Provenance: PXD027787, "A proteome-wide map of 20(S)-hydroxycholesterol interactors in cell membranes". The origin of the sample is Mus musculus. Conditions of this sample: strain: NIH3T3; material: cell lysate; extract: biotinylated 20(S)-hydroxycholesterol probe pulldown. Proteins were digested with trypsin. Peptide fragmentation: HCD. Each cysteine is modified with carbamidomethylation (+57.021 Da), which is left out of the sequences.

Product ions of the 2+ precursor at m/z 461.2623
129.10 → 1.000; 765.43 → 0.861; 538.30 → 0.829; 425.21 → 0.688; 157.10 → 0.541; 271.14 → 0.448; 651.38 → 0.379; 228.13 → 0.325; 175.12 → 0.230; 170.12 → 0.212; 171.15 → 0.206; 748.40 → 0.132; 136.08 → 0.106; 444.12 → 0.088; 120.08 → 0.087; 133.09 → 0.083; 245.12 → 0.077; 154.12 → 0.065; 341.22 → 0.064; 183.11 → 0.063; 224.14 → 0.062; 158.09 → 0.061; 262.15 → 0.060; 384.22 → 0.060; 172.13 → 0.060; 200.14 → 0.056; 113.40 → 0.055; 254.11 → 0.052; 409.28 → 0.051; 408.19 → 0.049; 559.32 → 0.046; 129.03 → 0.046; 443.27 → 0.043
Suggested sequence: (carb)-INLIYSR [fairly high]
Mods: carbamylation on the N-terminus
Molecular formula: C41H68N12O12
Intensity explained: 84%
Bond coverage: 6 of 6
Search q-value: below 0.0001
Annotated peaks:
- a1, 129.10
- Y immonium, 136.08
- b1, 157.10
- y1-NH3, 158.09
- y1, 175.12
- internal-NL-CO, 200.14
- internal-NL, 228.13
- y2-NH3, 245.12
- b2-NH3, 254.11
- y2, 262.15
- b2, 271.14
- internal-NLI, 341.22
- b3, 384.22
- y3-NH3, 408.19
- y3, 425.21
- y4, 538.30
- y5, 651.38
- y6-NH3, 748.40
- y6, 765.43